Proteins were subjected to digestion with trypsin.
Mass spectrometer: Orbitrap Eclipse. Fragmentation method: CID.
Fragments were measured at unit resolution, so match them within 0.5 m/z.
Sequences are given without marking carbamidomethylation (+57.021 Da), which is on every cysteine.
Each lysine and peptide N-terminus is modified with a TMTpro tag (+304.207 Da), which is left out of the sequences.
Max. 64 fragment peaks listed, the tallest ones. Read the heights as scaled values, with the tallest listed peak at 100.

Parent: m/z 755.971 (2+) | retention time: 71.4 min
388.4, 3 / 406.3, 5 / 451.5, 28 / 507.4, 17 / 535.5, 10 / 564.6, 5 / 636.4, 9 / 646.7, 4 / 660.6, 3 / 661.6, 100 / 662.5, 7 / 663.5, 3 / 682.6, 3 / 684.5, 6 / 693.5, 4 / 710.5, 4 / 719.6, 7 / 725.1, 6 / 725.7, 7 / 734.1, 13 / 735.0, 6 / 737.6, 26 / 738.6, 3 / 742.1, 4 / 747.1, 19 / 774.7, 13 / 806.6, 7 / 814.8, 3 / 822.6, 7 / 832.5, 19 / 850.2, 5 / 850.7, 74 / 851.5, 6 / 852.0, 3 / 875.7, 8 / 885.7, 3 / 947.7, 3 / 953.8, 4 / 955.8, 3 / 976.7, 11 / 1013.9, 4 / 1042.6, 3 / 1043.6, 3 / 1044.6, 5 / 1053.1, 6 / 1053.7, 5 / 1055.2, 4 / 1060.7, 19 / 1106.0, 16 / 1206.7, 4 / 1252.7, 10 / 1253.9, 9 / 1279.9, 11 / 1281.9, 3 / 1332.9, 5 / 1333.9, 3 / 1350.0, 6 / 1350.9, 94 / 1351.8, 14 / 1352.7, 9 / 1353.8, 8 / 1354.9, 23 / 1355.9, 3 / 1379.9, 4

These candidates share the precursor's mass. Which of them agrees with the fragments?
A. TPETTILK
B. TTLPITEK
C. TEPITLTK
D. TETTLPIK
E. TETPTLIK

Choice D, TETTLPIK.

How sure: firm, 99%
Peaks accounted for:
ion	m/z
b1+	406.3
y1+	451.5
a2+	507.4
b2+	535.5
y2+	564.6
b3+	636.4
y3+	661.6
y3+ M+1	662.5
b4-H2O+	719.6
b4+	737.6
b4+ M+1	738.6
p-H2O++	747.1
y4+	774.7
a5+	822.6
b5-H2O+	832.5
b5+	850.7
b5+ M+1	851.5
y5+	875.7
b6+	947.7
y6+	976.7
b7+	1060.7
y7+	1106.0